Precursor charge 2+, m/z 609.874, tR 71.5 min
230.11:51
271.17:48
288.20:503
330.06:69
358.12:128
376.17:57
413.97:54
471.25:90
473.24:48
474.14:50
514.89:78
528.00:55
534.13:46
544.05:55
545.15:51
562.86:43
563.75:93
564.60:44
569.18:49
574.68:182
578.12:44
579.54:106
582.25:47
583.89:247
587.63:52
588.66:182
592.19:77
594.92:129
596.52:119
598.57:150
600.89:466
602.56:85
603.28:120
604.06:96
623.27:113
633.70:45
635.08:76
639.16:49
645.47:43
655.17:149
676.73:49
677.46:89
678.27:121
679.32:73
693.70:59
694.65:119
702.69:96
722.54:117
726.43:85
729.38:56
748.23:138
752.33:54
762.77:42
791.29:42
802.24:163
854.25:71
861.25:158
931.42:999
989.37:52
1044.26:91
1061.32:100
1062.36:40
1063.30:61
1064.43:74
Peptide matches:
- (tmt)-QILAFELR (confident, 99%)
Modifications: a TMT 6/10/11-plex tag on the N-terminus; Theoretical neutral mass: 1217.7335 Da; Bond coverage: 7 of 7; Species: Mus musculus; Neutral mass: 1217.733 Da
Peak annotations:
288.20 y2
635.08 y5
748.23 y6
861.25 y7
358.12 b1
471.25 b2
655.17 b4
802.24 b5
931.42 b6
1044.26 b7
330.06 a1
600.89 parent-18(2+)

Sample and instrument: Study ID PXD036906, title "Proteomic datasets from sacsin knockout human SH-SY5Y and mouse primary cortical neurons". Organism: Mus musculus. Proteins were subjected to digestion with trypsin. Fragmentation mode: CID. MS2 resolution: low (0.5 m/z tolerance).